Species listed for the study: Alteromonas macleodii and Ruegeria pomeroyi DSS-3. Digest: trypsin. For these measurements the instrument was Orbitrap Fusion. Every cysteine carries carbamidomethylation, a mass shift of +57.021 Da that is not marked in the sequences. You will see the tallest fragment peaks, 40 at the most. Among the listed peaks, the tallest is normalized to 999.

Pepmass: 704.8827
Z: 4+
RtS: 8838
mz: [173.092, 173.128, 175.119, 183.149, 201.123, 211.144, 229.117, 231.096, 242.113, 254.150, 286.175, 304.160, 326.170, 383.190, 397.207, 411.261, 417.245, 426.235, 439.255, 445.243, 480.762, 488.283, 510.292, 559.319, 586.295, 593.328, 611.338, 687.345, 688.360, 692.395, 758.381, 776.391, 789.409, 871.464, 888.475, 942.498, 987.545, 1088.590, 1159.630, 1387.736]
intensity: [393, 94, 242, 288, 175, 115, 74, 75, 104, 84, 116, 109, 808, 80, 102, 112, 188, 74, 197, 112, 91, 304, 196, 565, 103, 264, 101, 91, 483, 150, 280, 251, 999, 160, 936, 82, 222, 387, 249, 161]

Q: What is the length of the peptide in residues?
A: Its length is 29 residues.

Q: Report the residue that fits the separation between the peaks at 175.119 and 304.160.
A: The gap equals 129.041 and corresponds to glutamate (E), which has a residue mass of 129.043.

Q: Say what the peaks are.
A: 175.119 -> y1, 304.160 -> y2, 417.245 -> y3, 488.283 -> y4, 559.319 -> y5, 688.360 -> y6, 789.409 -> y7, 888.475 -> y8, 987.545 -> y9, 1088.590 -> y10, 1159.630 -> y11, 1387.736 -> y13, 173.092 -> b2, 286.175 -> b3, 776.391 -> b9, 426.235 -> b5-H2O, 687.345 -> b8-H2O, 758.381 -> b9-H2O, 871.464 -> b10-H2O, 942.498 -> b11-H2O, 173.128 -> int TV-CO, 183.149 -> int PI-CO, 201.123 -> int TV, 211.144 -> int PI, 229.117 -> int ID, 231.096 -> int TE, 326.170 -> int PID, 397.207 -> int APID, 439.255 -> int PIDL, 510.292 -> int PIDLA, 611.338 -> int PIDLAT

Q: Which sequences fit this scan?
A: TAIGTFGGALASTAPIDLATVVTEAALER
Confidence in the match: 99%

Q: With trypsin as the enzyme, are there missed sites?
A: No missed cleavages.

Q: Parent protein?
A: Beta-ketothiolase (bktB, Q5LWU3, Ruegeria pomeroyi), residues 12 to 40.

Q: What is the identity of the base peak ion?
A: The annotation at m/z 789.409 is y7, which stands for the last 7 residues (TEAALER), charge 1+.